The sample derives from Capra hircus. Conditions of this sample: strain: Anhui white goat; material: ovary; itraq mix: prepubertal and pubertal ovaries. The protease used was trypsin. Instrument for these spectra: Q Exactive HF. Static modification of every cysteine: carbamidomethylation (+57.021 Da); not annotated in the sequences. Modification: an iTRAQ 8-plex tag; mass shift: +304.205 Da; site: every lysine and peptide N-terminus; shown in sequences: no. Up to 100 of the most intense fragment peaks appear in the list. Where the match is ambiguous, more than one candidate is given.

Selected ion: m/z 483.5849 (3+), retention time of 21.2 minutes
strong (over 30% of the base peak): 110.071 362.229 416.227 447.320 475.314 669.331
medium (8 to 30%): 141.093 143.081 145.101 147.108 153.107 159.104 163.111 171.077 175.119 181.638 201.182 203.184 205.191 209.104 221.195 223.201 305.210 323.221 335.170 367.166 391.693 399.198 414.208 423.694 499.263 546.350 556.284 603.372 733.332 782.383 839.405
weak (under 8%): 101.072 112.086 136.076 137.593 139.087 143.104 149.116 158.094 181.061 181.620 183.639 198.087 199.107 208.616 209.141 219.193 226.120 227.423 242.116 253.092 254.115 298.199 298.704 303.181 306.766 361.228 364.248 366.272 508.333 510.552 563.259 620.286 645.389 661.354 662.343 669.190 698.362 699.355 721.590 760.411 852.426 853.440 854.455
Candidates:
1) GLAGP[Oxidation]P[Oxidation]GM[Oxidation]P[Oxidation]GAR, probability 0.90
Modified residues: oxidation on P5, oxidation on P6, oxidation on M8 and oxidation on P9
Formula: C53[13C]7H101N18[15N]O20S
Calculated mass: 1447.7396 Da
Share of listed intensity explained: 55%
Bond coverage: 10 of 11
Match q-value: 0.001
Source protein: Collagen type III alpha 1 chain (A0A8C2PK95)
Residues: 958-969
Species: Capra hircus
Measured neutral mass: 1447.733 Da
Peak assignments:
y1 175.119
y3 303.181
y4 416.227
y4^2+ 208.616
y5 563.259
y6 620.286
y7 733.332
y7^2+ 367.166
y8^2+ 423.694
b1 362.229
b2 475.314
b3 546.350
b4 603.372
y1-NH3 158.094
y4-NH3 399.198
y5-CH4SO 499.263
y6-CH4SO 556.284
y7-CH4SO 669.331
y7-CH4SO^2+ 335.170
y8-CH4SO 782.383
y8-CH4SO^2+ 391.693
y9-CH4SO 839.405
a2 447.320
int AGP[Oxidation] 242.116
Imm-R-NH3 112.086
whole tag 305.210